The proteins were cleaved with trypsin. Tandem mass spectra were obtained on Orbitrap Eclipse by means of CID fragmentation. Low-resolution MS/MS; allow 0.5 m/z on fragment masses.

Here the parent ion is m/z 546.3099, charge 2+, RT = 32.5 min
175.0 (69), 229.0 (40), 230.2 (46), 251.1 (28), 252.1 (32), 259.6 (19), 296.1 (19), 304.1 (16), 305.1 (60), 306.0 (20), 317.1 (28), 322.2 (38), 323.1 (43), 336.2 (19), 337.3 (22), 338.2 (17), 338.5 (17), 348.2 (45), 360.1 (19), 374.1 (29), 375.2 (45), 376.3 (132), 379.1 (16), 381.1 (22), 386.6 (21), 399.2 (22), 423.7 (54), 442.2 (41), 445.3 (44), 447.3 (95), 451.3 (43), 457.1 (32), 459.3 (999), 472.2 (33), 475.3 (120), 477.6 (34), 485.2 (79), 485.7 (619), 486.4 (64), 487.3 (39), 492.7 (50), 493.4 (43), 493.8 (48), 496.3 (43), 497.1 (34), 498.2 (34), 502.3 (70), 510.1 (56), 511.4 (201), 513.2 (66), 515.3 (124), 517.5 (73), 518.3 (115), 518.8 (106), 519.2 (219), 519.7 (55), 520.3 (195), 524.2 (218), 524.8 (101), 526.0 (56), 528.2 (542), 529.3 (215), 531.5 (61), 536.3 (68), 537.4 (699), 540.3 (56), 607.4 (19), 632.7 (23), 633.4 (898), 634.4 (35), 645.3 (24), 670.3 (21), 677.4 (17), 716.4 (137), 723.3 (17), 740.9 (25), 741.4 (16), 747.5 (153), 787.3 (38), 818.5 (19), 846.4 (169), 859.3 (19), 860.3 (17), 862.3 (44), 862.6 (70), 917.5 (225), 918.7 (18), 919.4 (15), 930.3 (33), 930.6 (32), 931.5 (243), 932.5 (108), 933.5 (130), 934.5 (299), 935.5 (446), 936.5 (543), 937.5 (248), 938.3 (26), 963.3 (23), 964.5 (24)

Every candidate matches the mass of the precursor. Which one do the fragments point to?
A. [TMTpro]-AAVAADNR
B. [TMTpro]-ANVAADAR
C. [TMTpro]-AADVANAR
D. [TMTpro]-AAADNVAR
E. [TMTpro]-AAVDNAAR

The answer is [TMTpro]-AAADNVAR, option D. b and y ions matched to peaks: 8 for A, 6 for B, 9 for C, 13 for D and 9 for E.

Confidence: secure
Ion assignments: 459.3 y4; 633.4 b4; 537.4 p-H2O(2+); 917.5 b7; 846.4 b6; 747.5 b5; 716.4 y7; 376.3 b1; 518.3 b3; 447.3 b2; 175.0 y1; 348.2 a1; 442.2 y4-NH3; 634.4 b4 13C; 645.3 y6; 918.7 b7 13C